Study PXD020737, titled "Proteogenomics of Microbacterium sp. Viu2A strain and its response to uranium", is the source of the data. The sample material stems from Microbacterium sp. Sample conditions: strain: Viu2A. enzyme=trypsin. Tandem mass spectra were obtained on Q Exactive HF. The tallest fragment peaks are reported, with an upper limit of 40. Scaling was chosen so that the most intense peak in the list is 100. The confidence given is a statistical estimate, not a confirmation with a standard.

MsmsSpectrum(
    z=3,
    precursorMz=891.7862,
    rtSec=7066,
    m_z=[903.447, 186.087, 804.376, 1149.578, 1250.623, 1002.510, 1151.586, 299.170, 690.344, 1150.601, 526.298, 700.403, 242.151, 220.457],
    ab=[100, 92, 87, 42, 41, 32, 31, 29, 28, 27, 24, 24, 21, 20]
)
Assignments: 186.087 (b2), 242.151 (QL internal), 299.170 (b3), 526.298 (b5), 690.344 (y5), 804.376 (y6), 903.447 (y7), 1002.510 (y8), 1149.578 (y9), 1250.623 (y10)
Leading candidate: GQLQVAANEGLDNLTFVVNC[+57.0215]NLQR
Match confidence: 0.90
Chemical formula: C113H185N35O38S
Theoretical neutral mass: 2672.3340 Da
Mass error: +1.0 ppm
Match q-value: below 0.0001
Neutral mass: 2672.337 Da
Stretches of unproven order: G1-Q2, Q4-V5, A6-L14, C20-R24